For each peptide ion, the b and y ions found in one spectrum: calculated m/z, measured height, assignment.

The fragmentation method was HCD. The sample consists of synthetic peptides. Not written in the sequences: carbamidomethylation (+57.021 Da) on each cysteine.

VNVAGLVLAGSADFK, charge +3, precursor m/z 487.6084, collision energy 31
(147.113 14) "y1"
(214.119 35) "b2"
(240.626 2) "y4 2+"
(294.181 30) "y2"
(313.187 7) "b3"
(384.224 10) "b4"
(404.714 2) "y8 2+"
(409.208 10) "y3"
(441.246 13) "b5"
(480.245 14) "y4"
(554.330 65) "b6"
(567.277 11) "y5"
(624.299 100) "y6"
(653.398 29) "b7"
(695.336 77) "y7"
(766.482 1) "b8"
(808.420 25) "y8"
(907.488 1) "y9"
(1077.594 4) "y11"
(1148.631 1) "y12"

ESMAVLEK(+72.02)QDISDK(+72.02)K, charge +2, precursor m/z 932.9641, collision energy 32
(147.113 36) "y1"
(217.082 25) "b2"
(347.229 80) "y2"
(348.122 56) "b3"
(419.159 69) "b4"
(462.256 32) "y3"
(518.228 25) "b5"
(549.288 69) "y4"
(553.290 14) "y8 2+"
(617.812 1) "y9 2+"
(662.372 30) "y5"
(674.354 6) "y10 2+"
(702.340 4) "b12 2+"
(759.853 2) "b13 2+"
(760.355 5) "b7"
(777.399 22) "y6"
(905.457 44) "y7"
(960.471 7) "b8"
(1105.573 57) "y8"
(1234.616 71) "y9"
(1347.700 100) "y10"
(1446.769 27) "y11"
(1517.806 22) "y12"

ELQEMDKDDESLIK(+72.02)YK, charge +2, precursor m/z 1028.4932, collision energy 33
(147.113 33) "y1"
(310.176 76) "y2"
(371.193 23) "b3"
(500.235 17) "b4"
(510.292 100) "y3"
(623.376 17) "y4"
(736.460 11) "y5"
(823.492 11) "y6"
(907.430 11) "y14 2+"
(1067.562 14) "y8"
(1104.451 10) "b9"
(1182.589 23) "y9"
(1233.494 10) "b10"
(1310.684 21) "y10"
(1320.526 13) "b11"
(1425.711 34) "y11"
(1433.610 18) "b12"
(1546.694 21) "b13"
(1556.751 18) "y12"
(1685.794 17) "y13"